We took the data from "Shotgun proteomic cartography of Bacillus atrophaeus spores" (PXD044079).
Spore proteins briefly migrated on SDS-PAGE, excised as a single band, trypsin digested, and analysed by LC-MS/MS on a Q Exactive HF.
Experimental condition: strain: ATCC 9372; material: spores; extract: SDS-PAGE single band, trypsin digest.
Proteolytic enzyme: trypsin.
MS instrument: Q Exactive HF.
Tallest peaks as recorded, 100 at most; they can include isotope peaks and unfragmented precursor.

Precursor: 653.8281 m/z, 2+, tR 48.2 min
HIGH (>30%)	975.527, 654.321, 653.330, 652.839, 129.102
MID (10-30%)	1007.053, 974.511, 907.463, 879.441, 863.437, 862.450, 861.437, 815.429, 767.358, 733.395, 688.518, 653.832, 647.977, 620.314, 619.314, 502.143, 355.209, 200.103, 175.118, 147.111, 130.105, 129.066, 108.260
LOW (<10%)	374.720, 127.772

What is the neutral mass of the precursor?
1305.642 Da; that is (m/z − 1.00728) times 2.

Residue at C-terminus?
It is lysine (K).

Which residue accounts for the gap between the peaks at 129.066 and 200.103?
Between the peaks lies a gap of 71.037, matching alanine (A), for which the residue mass is 71.037.

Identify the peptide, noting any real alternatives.
AGADLIM[+15.9949]TYHAK
Assignment confidence: confident, 99%

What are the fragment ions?
147.111 y1, 355.209 y3, 619.314 y5, 879.441 y7, 129.066 b2, 200.103 b3, 129.102 y1-H2O, 861.437 y7-H2O, 974.511 y8-H2O, 130.105 y1-H2O 13C

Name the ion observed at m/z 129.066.
That's b2 at m/z 129.066, in other words the first 2 residues (AG), charge 1+.